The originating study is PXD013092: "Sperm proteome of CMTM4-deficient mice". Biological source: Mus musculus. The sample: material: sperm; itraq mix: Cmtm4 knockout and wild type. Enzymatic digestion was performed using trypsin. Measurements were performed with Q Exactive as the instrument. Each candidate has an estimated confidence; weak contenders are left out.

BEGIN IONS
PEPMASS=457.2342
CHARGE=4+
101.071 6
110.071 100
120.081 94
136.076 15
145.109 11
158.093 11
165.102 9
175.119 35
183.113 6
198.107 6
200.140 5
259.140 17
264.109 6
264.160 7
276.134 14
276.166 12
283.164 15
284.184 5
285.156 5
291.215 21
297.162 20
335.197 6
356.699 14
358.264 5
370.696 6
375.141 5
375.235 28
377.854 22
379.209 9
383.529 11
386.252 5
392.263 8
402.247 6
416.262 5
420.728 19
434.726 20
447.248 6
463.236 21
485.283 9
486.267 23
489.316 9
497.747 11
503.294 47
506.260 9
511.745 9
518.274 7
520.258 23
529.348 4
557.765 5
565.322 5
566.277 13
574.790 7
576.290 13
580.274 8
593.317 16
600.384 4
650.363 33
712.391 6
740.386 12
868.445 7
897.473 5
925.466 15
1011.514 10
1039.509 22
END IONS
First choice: (itraq4)-RYEFQGNHFQVTR
Confidence: almost certain
Chemical formula: C79[13C]3H120N25[15N]O22; Calculated monoisotopic mass: 1824.9141 Da; Observed mass: 1824.908 Da; Order not fixed by the main ion series: R1-E3
Peaks accounted for: Imm-H = 110.071 | Imm-F = 120.081 | y4 = 503.294 | y1 = 175.119 | y5 = 650.363 | y3 = 375.235 | y4-NH3 = 486.267 | b7 2+ = 520.258 | b7 = 1039.509 | b6 2+ = 463.236 | b3 2+ = 297.162 | b5 2+ = 434.726 | y2-NH3 = 259.140 | b3 = 593.317 | Imm-Y = 136.076 | b6 = 925.466 | internal FQ = 276.134 | b3-NH3 = 576.290 | y2 = 276.166 | b4 = 740.386 | whole tag = 145.109 | y1-NH3 = 158.093 | a7 = 1011.514 | y4-H2O = 485.283 | b7-NH3 2+ = 511.745 | b8-NH3 2+ = 580.274 | b5 = 868.445 | b4 2+ = 370.696 | a4 = 712.391 | Imm-Q = 101.071 | b2-NH3 = 447.248 | a3 = 565.322 | a6 = 897.473